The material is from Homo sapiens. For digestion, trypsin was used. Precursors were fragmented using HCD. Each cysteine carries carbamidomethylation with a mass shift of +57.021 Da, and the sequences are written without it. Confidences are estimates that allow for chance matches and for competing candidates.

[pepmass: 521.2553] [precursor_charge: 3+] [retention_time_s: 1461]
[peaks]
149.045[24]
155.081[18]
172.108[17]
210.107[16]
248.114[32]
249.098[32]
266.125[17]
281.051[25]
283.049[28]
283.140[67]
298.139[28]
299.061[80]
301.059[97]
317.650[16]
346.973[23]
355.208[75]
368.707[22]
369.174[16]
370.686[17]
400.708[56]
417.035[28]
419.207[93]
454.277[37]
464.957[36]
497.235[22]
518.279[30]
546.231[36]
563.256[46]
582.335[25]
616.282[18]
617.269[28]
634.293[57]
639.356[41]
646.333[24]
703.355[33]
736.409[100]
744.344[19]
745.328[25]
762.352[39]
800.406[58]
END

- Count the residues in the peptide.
  Peptide length = 14 residues.

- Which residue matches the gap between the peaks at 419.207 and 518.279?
  A gap of 99.072 fits valine (V), residue mass 99.068.

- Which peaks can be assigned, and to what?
  y3 +PM[+15.9949]R = 419.207, y3^2+ = 210.107, y4 +V = 518.279, y5 +Q = 646.333, y6 +G = 703.355, y7 +P = 800.406, y7^2+ = 400.708, b2 +QH = 266.125, b5 +PEA = 563.256, b6 +A = 634.293, b6^2+ = 317.650, b7 +Q = 762.352, y3-64 = 355.208, y4-64 = 454.277, y5-64 = 582.335, y6-64 = 639.356, y7-64 = 736.409, y7-64^2+ = 368.707, b2-18 = 248.114, b2-17 = 249.098, b5-17 = 546.231, b6-18 = 616.282, b6-17 = 617.269, b7-18 = 744.344, b7-17 = 745.328, int. PG = 155.081, int. QPG = 283.140, int. PEA = 298.139, int. PEAA = 369.174, int. PEAAQ = 497.235

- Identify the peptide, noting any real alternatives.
  QHPEAAQPGQVPM[+15.9949]R - confident

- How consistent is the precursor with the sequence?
  The m/z should be 521.2562 in theory, so the error is -1.7 ppm.